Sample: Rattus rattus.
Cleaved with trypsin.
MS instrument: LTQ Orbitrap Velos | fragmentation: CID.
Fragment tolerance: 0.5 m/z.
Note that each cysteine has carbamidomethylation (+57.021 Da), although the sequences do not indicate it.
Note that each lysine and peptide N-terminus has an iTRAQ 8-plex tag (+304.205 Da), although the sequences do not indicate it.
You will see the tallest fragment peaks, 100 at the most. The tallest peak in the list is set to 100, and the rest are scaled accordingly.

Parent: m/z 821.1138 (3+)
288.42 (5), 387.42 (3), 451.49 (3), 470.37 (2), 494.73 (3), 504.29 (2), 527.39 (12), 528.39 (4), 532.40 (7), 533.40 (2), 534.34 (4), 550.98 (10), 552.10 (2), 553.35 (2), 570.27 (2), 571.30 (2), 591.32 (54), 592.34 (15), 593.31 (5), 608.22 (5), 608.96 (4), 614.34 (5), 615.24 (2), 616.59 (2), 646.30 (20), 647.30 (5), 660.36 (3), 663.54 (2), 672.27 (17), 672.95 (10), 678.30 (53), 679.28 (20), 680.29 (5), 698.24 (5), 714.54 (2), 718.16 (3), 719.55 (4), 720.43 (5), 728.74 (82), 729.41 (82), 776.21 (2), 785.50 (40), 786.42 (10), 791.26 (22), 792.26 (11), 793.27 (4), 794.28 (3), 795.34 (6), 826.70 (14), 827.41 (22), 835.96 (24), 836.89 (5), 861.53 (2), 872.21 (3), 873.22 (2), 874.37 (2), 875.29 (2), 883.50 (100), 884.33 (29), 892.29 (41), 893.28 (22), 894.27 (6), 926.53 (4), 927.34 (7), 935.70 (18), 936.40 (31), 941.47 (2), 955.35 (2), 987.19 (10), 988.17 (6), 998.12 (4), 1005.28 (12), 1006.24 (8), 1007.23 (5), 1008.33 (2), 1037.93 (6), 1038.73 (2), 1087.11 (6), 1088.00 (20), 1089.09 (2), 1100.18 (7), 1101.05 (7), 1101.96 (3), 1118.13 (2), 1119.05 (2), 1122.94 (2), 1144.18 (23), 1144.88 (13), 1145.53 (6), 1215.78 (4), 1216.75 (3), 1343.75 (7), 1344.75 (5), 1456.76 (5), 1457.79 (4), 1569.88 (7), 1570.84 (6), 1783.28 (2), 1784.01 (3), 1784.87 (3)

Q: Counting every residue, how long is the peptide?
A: Residues: 19.

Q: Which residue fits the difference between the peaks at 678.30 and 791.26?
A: The separation is 112.96, consistent with leucine or isoleucine (L/I) at residue mass 113.08.

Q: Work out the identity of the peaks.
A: 534.34 (y_4), 591.32 (y_5), 678.30 (y_6), 791.26 (y_7), 892.29 (y_8), 1005.28 (y_9), 795.34 (y_14 2+), 532.40 (b_2), 646.30 (b_3), 987.19 (b_6), 728.74 (b_10 2+), 1569.88 (b_11), 785.50 (b_11 2+), 835.96 (b_12 2+), 1784.01 (b_13), 936.40 (b_14 2+), 1037.93 (b_16 2+), 1088.00 (b_17 2+), 1144.18 (b_18 2+), 826.70 (b_12-H2O 2+), 883.50 (b_13-H2O 2+), 550.98 (y_10-H2O 2+ or b_7 2+), 672.27 (b_9 2+ or y_12-H2O 2+), 533.40 (b_2 M+1), 592.34 (y_5 M+1), 647.30 (b_3 M+1), 679.28 (y_6 M+1), 792.26 (y_7 M+1), 893.28 (y_8 M+1), 988.17 (b_6 M+1), 1006.24 (y_9 M+1), 1570.84 (b_11 M+1), 1784.87 (b_13 M+1)

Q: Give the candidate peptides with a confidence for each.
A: NLNPEDIDQLITISGM(ox)VIR (confidence 99%)

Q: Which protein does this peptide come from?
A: DNA replication licensing factor MCM4 (Mcm4, A6JSR9, Rattus norvegicus), residues 272 to 290; number of other genes with the same peptide: 1.

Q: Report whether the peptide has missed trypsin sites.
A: No, none.

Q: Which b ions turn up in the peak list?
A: b2, b3, b6, b10, b11, b12, b13, b14, b16, b17 and b18.

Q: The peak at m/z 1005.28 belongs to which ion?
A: m/z 1005.28 is due to y_9, that is, the last 9 residues (ITISGMVIR), charge 1+.